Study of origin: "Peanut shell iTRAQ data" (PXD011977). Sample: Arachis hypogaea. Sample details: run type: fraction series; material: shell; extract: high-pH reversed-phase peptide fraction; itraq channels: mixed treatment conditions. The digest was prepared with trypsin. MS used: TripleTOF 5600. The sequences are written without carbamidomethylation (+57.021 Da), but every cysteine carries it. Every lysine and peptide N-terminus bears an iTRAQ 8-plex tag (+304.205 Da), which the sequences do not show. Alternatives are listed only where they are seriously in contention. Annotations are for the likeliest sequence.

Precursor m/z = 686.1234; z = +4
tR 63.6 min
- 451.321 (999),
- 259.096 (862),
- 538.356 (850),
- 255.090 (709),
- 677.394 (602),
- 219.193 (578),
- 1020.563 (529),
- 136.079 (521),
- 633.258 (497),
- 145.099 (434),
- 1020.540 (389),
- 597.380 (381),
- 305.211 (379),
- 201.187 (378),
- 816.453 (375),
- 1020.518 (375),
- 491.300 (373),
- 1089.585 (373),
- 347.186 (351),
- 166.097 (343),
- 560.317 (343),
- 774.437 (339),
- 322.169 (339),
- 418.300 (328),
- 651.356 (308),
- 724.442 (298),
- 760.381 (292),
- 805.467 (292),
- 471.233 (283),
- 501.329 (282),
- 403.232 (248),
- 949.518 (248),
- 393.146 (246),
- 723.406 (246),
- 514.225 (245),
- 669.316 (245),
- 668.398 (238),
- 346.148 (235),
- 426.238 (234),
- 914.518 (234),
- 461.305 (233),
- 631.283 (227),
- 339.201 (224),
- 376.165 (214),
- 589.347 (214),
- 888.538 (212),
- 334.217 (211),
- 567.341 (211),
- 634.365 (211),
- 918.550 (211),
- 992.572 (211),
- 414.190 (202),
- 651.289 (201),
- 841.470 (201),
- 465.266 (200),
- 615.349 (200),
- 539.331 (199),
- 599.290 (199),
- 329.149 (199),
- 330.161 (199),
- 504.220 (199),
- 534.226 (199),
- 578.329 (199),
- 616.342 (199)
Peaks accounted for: 451.321 y1, 538.356 y2, 724.442 y4, 1089.585 y7, 491.300 b1, 578.329 b2, 677.394 b3, 805.467 b4, 949.518 b6, 1020.540 b7, 560.317 b2-H2O, 136.079 imm Y
Sequence: WSVQSGAIATAYISYDSVSK
ID confidence: 99%
Modified residues: only the fixed ones
Elemental formula: C110[13C]14H193N29[15N]2O38
Mass error: +4.1 ppm
Matched intensity: 26%
Bond coverage: 10 of 19
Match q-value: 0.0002
Measured neutral mass: 2740.464 Da